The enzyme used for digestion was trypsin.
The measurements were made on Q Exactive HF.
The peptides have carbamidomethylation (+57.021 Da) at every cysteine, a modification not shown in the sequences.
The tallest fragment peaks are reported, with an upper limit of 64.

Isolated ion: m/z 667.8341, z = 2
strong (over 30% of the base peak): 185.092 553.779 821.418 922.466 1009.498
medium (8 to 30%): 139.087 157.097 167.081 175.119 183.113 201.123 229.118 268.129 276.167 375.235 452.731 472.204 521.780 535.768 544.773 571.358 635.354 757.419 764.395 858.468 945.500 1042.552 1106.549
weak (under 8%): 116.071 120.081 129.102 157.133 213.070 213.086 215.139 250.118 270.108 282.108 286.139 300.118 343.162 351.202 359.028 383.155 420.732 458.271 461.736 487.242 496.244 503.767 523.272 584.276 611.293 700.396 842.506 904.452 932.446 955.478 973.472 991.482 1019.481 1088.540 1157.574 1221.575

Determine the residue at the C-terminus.
Arginine (R)

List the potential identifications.
* IN(+0.98)PSTGEIM(+15.99)VTR (99%)

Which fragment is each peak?
157.097 PS-CO internal, 167.081 PS-H2O internal, 175.119 y1, 185.092 PS internal, 201.123 a2, 213.086 N(+0.98)P internal, 229.118 b2, 268.129 PST-H2O internal, 276.167 y2, 282.108 N(+0.98)PS-H2O internal, 286.139 PST internal, 300.118 N(+0.98)PS internal, 343.162 PSTG internal, 375.235 y3, 452.731 y8-H2O++, 458.271 y4-CH4SO, 461.736 y8++, 472.204 PSTGE internal, 496.244 b5-H2O, 521.780 y10-CH4SO++, 544.773 y10-H2O++, 553.779 y10++, 571.358 y5-CH4SO, 611.293 y11++, 635.354 y5, 700.396 y6-CH4SO, 757.419 y7-CH4SO, 764.395 y6, 821.418 y7, 858.468 y8-CH4SO, 904.452 y8-H2O, 922.466 y8, 945.500 y9-CH4SO, 991.482 y9-H2O, 1009.498 y9, 1042.552 y10-CH4SO, 1088.540 y10-H2O, 1106.549 y10, 1157.574 y11-CH4SO, 1221.575 y11

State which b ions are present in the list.
b2.